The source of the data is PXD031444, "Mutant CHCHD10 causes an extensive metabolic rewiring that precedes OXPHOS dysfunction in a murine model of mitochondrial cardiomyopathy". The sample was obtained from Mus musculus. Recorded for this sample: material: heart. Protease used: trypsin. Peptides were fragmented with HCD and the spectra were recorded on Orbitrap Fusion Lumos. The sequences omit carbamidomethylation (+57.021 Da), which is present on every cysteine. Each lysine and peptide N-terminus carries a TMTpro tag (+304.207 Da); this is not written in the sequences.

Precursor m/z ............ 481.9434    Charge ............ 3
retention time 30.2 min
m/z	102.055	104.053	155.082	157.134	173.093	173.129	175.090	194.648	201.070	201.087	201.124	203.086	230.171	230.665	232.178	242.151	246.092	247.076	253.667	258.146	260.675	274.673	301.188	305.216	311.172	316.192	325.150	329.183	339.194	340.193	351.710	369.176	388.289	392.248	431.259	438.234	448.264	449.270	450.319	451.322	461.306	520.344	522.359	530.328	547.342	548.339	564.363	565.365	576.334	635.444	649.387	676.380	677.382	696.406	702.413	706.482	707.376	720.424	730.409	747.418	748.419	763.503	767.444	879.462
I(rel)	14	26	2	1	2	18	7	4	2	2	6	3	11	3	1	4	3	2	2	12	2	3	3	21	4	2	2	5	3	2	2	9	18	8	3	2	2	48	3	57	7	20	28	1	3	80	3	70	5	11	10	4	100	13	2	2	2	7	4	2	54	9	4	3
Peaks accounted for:
* 451.322 = y1
* 565.365 = y2
* 696.406 = y3
* 767.444 = y4
* 392.248 = b1
* 449.270 = b2
* 548.339 = b3
* 677.382 = b4
* 748.419 = b5
* 879.462 = b6
* 274.673 = y2-NH3++
* 340.193 = y3-NH3++
* 431.259 = b2-H2O
* 530.328 = b3-H2O
* 730.409 = b5-H2O
* 520.344 = a3
* 649.387 = a4
* 720.424 = a5
* 173.093 = int. EA-CO
* 175.090 = int. AM-CO
* 201.087 = int. EA
* 203.086 = int. AM
* 246.092 = int. MN
* 102.055 = imm E
* 104.053 = imm M
* 305.216 = whole tag
Best match: SGVEAMNK
Assignment confidence: confident
Alternatives: -
PTMs: only the fixed ones
Elemental formula: C49[13C]14H108N12[15N]4O19S
Theoretical neutral mass: 1442.8048 Da
Precursor error: +2.4 ppm
Explained intensity: 73%
Bonds covered: 7 of 7
Species: Mus musculus
Observed mass: 1442.808 Da
Order not fixed by the main ion series: none